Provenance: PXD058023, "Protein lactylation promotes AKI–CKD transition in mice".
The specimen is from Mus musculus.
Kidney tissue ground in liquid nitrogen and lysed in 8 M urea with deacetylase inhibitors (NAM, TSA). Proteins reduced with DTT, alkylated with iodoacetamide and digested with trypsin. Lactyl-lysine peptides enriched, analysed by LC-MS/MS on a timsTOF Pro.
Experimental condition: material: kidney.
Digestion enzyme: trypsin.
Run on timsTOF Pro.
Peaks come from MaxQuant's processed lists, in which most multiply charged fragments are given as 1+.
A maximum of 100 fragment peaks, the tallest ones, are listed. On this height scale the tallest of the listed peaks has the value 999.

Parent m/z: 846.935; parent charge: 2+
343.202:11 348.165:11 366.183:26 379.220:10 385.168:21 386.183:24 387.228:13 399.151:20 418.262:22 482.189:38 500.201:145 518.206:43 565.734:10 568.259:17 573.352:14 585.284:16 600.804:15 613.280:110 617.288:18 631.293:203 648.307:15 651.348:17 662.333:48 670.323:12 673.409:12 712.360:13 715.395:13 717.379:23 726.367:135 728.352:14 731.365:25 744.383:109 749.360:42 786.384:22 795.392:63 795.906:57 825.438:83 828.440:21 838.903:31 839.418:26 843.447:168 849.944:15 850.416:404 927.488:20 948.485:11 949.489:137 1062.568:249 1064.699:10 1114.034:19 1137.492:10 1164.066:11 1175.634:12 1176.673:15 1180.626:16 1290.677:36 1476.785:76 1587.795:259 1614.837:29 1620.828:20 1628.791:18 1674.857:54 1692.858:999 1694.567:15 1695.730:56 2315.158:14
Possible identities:
* ESK[+58.0055]DILVTSEDGITK, probability 75%
Annotation: 418.262 -> y4, 662.333 -> y6 +ED, 749.360 -> y7 +S, 850.416 -> y8 +T, 949.489 -> y9 +V, 1062.568 -> y10 +L, 1175.634 -> y11 +I, 1290.677 -> y12 +D, 1476.785 -> y13 +K[+58.0055], 518.206 -> b4, 631.293 -> b5 +I, 744.383 -> b6 +L, 843.447 -> b7 +V, 731.365 -> y7-H2O, 366.183 -> y7-H2O²⁺, 385.168 -> b3-H2O, 500.201 -> b4-H2O, 613.280 -> b5-H2O, 726.367 -> b6-H2O, 825.438 -> b7-H2O, 1692.858 -> p